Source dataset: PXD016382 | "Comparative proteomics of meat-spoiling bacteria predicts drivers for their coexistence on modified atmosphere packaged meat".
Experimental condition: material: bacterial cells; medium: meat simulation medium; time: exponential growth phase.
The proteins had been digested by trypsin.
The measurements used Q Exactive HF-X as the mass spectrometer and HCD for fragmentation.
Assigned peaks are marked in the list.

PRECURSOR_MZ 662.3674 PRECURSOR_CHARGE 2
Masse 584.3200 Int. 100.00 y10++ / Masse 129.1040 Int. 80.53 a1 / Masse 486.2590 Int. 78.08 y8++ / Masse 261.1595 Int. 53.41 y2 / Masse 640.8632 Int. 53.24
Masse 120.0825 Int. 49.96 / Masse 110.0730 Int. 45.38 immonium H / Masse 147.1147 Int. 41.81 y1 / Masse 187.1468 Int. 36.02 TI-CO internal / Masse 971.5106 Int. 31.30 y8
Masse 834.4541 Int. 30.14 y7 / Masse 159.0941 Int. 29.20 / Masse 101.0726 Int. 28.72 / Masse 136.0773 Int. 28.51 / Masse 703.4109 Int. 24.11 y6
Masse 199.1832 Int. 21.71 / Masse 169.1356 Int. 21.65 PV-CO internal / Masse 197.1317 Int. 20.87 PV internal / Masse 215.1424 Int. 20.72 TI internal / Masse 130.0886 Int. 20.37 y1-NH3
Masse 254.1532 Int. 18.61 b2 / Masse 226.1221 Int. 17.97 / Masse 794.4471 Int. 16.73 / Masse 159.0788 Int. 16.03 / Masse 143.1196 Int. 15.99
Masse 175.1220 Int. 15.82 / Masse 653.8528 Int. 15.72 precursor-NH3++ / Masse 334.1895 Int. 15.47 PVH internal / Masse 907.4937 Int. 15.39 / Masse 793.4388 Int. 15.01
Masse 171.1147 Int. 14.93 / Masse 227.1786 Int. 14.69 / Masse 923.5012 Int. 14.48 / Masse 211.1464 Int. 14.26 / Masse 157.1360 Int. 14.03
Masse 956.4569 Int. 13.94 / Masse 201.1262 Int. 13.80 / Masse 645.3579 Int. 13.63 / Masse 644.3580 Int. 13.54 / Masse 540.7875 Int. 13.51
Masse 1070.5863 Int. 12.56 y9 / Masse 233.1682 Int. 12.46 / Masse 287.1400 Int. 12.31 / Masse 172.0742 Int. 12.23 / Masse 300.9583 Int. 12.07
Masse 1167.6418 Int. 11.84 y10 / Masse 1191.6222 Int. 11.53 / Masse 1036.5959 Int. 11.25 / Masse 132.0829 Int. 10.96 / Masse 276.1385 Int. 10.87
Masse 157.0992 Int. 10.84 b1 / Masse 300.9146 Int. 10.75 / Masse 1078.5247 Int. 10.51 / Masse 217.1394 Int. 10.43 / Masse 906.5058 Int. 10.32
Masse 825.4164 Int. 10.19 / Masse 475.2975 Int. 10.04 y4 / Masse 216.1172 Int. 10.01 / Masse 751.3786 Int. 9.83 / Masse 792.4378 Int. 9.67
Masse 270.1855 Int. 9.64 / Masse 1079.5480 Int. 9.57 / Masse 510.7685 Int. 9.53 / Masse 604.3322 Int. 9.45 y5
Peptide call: [Carbamyl]-IPVHMVETINK (prob. 85%); alternatively something else (prob. 15%)
Modifications: carbamylation on the N-terminus; Chemical formula: C58H98N16O17S; Theoretical neutral mass: 1322.7017 Da; Precursor mass error: +14.0 ppm; Explained intensity: 51%; Bond coverage: 9 of 10; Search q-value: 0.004; Measured neutral mass: 1322.720 Da; Residues the ladder does not order: T8-I9